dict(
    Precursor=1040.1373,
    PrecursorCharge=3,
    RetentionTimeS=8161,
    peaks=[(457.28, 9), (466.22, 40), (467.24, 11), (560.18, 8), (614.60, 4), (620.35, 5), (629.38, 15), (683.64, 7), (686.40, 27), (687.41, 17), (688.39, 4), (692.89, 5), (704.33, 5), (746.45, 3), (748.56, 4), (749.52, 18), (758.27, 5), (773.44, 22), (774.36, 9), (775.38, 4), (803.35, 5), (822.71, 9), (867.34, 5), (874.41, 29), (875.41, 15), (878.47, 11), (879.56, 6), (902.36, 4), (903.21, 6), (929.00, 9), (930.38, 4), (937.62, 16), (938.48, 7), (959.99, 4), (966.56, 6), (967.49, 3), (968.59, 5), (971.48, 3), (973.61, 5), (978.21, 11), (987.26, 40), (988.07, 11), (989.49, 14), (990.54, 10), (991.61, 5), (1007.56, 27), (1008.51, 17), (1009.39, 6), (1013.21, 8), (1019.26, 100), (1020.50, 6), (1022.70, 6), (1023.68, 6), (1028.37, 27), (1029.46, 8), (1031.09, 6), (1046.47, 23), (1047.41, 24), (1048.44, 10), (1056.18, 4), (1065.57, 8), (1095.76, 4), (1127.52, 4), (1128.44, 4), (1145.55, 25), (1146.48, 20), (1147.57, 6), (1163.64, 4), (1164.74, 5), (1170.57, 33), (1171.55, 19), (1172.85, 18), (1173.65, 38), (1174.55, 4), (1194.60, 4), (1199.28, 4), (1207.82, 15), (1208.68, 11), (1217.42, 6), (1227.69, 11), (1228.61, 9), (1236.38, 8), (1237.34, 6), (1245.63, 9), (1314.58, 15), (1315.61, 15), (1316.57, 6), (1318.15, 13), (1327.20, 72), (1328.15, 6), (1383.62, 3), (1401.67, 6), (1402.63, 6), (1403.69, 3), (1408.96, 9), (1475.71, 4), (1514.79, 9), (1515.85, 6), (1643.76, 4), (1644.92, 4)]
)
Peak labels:
- y3, 466.22
- y4, 629.38
- y5, 686.40
- y6, 773.44
- y7, 874.41
- y8, 989.49
- y9, 1046.47
- y10, 1145.55
- y16++, 902.36
- b2, 457.28
- b3, 620.35
- b4, 749.52
- b5, 878.47
- b6, 1007.56
- b7, 1170.57
- b8, 1227.69
- b9, 1314.58
- b10, 1401.67
- b11, 1514.79
- b12, 1643.76
- b12++, 822.71
- b14++, 937.62
- b15++, 987.26
- y8-H2O, 971.48
- y10-H2O, 1127.52
- b15-H2O++, 978.21
- b20-H2O++, 1207.82
- y3 iso1, 467.24
- y6 iso1, 774.36
- y7 iso1, 875.41
- b5 iso1, 879.56
- b6 iso1, 1008.51
- y10 iso1, 1146.48
- b7 iso1, 1171.55
- b8 iso1, 1228.61
- b9 iso1, 1315.61
- b10 iso1, 1402.63
- b11 iso1, 1515.85
- b12 iso1, 1644.92
Sequence: [+229.1629]-QVYEEEYGSSLEDDVVGDTSGYYQR as its M+1 isotope 65%; else another sequence or form 35%
Measured neutral mass: 3117.390 Da (M+1 peak)

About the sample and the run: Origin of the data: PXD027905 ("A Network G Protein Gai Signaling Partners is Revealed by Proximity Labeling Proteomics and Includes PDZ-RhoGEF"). Sample origin: Homo sapiens. Reduction with DTT, chloroacetamide alkylation, trypsin digestion, C18 desalting, TMT10plex labeling, pooled, high-pH reversed-phase fractionation into 8 fractions; nano-LC C18 50 cm, Orbitrap Fusion, multinotch SPS-MS3 quantitation. Peptides were produced with trypsin as the protease. Peptides were fragmented with CID and the spectra were recorded on Orbitrap Fusion. The fragment scans are low resolution (about ±0.5 m/z).